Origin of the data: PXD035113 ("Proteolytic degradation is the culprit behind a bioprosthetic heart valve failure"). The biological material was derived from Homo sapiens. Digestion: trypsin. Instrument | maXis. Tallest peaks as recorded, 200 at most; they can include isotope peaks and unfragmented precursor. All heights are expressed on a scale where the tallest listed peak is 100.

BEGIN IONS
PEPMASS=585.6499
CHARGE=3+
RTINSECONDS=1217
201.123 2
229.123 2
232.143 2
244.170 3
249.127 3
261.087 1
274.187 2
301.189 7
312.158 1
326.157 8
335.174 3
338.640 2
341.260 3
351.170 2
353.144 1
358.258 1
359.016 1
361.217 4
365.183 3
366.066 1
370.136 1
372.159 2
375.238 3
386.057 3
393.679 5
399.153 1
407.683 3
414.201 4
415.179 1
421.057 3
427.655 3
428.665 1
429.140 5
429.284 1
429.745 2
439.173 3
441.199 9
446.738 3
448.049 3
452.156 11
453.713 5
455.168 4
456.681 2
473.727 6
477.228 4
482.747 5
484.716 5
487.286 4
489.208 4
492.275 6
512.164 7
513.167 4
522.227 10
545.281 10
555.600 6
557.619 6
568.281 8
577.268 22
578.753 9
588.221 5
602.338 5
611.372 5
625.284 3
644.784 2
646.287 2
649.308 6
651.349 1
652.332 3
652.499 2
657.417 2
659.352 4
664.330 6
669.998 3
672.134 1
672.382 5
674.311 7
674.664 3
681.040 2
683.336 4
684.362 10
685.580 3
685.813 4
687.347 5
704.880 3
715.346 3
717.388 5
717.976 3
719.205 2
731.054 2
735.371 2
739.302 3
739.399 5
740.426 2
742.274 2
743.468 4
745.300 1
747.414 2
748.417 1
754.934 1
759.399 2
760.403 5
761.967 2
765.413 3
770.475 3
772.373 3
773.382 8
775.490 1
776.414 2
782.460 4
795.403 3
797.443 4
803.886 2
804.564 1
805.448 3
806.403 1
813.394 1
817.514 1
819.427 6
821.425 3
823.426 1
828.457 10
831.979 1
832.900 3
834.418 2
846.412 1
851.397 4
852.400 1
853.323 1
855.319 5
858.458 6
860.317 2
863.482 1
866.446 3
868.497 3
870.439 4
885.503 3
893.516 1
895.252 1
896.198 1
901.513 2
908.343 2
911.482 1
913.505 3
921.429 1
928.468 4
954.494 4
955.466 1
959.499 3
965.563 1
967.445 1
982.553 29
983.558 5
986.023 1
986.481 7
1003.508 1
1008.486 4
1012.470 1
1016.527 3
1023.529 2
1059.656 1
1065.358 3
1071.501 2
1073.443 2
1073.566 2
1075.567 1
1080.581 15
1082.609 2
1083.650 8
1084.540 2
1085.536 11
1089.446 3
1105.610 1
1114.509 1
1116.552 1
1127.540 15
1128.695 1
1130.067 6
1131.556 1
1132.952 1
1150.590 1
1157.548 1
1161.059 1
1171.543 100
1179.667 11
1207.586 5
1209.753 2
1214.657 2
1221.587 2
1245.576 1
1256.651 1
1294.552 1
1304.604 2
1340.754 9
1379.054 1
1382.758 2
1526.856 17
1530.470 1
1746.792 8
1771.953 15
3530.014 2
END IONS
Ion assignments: y2 = 244.170, y3 = 301.189, y4 = 429.284, y7 = 770.475, y8 = 885.503, y9 = 982.553, y12 = 1340.754, b4 = 415.179, b6 = 674.311, b7 = 773.382, b8 = 870.439, b10 = 1084.540, y15-H2O(2+) = 819.427, b9-H2O = 967.445, b9-NH3(2+) = 484.716, a2 = 201.123, y9 iso1 = 983.558
Candidate sequences: {"VEGEMKVPDVEIKGPK": "90%"}
Chemical formula: C77H131N19O25S; Theoretical neutral mass: 1753.9284 Da; Bonds covered: 9 of 15; From protein: Neuroblast differentiation-associated protein AHNAK (AHNAK, Q09666); Protein positions: 1220-1235; Taxon: Homo sapiens; Neutral mass: 1753.928 Da; Order not shown by the fragments: V1-E4, M5-K6, E11-I12, P15-K16